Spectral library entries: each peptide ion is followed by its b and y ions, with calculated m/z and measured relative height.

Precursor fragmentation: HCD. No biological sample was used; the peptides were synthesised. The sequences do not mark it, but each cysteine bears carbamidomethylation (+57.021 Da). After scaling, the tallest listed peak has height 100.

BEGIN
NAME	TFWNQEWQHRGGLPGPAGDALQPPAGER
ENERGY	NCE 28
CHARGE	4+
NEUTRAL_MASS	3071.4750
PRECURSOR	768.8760
#Mass | abundance [%] | label
175.119 | 6 | y1
249.123 | 5 | b2
265.140 | 5 | y5++
313.666 | 26 | y6++
432.220 | 4 | y4
529.273 | 17 | y5
626.326 | 100 | y6
654.983 | 2 | b17+++
712.333 | 3 | b19+++
754.384 | 17 | y7
820.889 | 11 | b13++
867.468 | 6 | y8
869.416 | 2 | b14++
897.927 | 23 | b15++
981.972 | 6 | b17++
1067.996 | 29 | b19++
1103.514 | 34 | b20++
1160.056 | 9 | b21++
1224.086 | 6 | b22++
1640.772 | 5 | b13
END

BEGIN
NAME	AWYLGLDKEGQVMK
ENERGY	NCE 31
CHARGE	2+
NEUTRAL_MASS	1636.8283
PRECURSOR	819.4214
#Mass | abundance [%] | label
147.113 | 5 | y1
258.124 | 43 | b2
278.153 | 10 | y2
377.222 | 3 | y3
421.187 | 23 | b3
505.280 | 1 | y4
534.271 | 2 | b4
552.790 | 6 | y10++
562.302 | 8 | y5
591.293 | 3 | b5
609.332 | 10 | y11++
631.314 | 1 | b11++
680.848 | 1 | b12++
690.863 | 18 | y12++
704.377 | 2 | b6
783.903 | 4 | y13++
819.404 | 100 | b7
934.466 | 9 | y8
947.499 | 1 | b8
1047.550 | 5 | y9
1076.541 | 1 | b9
1104.572 | 35 | y10
1133.563 | 1 | b10
1217.656 | 15 | y11
1261.621 | 3 | b11
1360.690 | 3 | b12
1380.719 | 9 | y12
1491.730 | 1 | b13
END

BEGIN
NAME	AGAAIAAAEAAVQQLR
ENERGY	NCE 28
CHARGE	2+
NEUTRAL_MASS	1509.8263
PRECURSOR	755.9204
#Mass | abundance [%] | label
175.119 | 20 | y1
200.103 | 18 | b3
271.140 | 74 | b4
288.203 | 9 | y2
384.224 | 41 | b5
416.262 | 14 | y3
455.261 | 36 | b6
526.298 | 36 | b7
544.320 | 34 | y4
597.336 | 22 | b8
643.389 | 29 | y5
656.373 | 5 | y13++
714.426 | 48 | y6
726.378 | 22 | b9
785.463 | 51 | y7
797.415 | 16 | b10
868.452 | 15 | b11
914.505 | 62 | y8
967.521 | 10 | b12
985.543 | 76 | y9
1056.580 | 79 | y10
1127.617 | 100 | y11
1240.701 | 15 | y12
END

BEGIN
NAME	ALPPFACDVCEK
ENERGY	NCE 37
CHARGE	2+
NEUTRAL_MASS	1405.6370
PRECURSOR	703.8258
#Mass | abundance [%] | label
147.113 | 19 | y1
185.128 | 8 | b2
276.155 | 11 | y2
282.181 | 1 | b3
405.660 | 3 | y6++
436.186 | 36 | y3
514.712 | 3 | y8++
535.254 | 27 | y4
563.239 | 66 | y9++
611.765 | 100 | y10++
650.281 | 12 | y5
810.312 | 26 | y6
881.349 | 57 | y7
1028.418 | 49 | y8
1125.470 | 58 | y9
1222.523 | 13 | y10
END

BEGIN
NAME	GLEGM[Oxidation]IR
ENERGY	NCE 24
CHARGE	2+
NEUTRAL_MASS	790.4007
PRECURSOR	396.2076
#Mass | abundance [%] | label
171.113 | 33 | b2
175.119 | 7 | y1
246.634 | 1 | y4++
288.203 | 4 | y2
300.155 | 2 | b3
311.155 | 1 | y5++
357.177 | 1 | b4
367.697 | 3 | y6++
435.238 | 2 | y3
492.260 | 43 | y4
504.212 | 1 | b5
617.296 | 1 | b6
621.302 | 100 | y5
END

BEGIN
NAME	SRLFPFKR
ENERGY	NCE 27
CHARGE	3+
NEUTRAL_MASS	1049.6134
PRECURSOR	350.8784
#Mass | abundance [%] | label
175.119 | 31 | y1
244.140 | 27 | b2
252.650 | 2 | b4++
274.171 | 44 | y4++
301.176 | 5 | b5++
303.214 | 39 | y2
347.705 | 3 | y5++
357.224 | 66 | b3
404.247 | 1 | y6++
450.282 | 70 | y3
504.293 | 100 | b4
547.335 | 83 | y4
694.404 | 1 | y5
748.414 | 2 | b6
END

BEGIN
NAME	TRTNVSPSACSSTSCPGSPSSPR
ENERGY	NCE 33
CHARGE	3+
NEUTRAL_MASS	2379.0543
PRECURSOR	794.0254
#Mass | abundance [%] | label
175.119 | 4 | y1
272.148 | 6 | y5++
272.172 | 6 | y2
359.204 | 6 | y3
392.701 | 19 | y8++
446.236 | 4 | y4
457.738 | 6 | b9++
472.716 | 5 | y9++
537.753 | 7 | b10++
543.289 | 35 | y5
572.315 | 10 | b5
630.321 | 8 | y6
659.347 | 27 | b6
687.342 | 12 | y7
784.395 | 100 | y8
843.432 | 4 | b8
914.469 | 17 | b9
944.425 | 18 | y9
1031.458 | 21 | y10
1074.500 | 8 | b10
1132.505 | 11 | y11
1161.532 | 6 | b11
1219.537 | 7 | y12
1306.569 | 8 | y13
1596.674 | 3 | b15
END

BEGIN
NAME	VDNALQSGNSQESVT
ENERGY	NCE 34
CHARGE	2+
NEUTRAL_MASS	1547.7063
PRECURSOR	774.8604
#Mass | abundance [%] | label
120.066 | 17 | y1
215.103 | 28 | b2
219.134 | 28 | y2
306.166 | 2 | y3
329.146 | 71 | b3
400.183 | 100 | b4
435.209 | 3 | y4
513.267 | 48 | b5
641.325 | 32 | b6
728.357 | 10 | b7
899.422 | 9 | b9
986.454 | 9 | b10
1114.512 | 3 | b11
END

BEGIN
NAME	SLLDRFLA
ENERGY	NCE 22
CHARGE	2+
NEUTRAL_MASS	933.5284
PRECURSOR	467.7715
#Mass | abundance [%] | label
201.123 | 39 | b2
203.139 | 3 | y2
314.207 | 4 | b3
350.207 | 1 | y3
366.706 | 6 | b6++
367.713 | 8 | y6++
423.248 | 9 | b7++
424.255 | 3 | y7++
429.234 | 1 | b4
506.309 | 3 | y4
585.336 | 2 | b5
621.336 | 26 | y5
732.404 | 20 | b6
734.420 | 100 | y6
845.488 | 8 | b7
847.504 | 1 | y7
END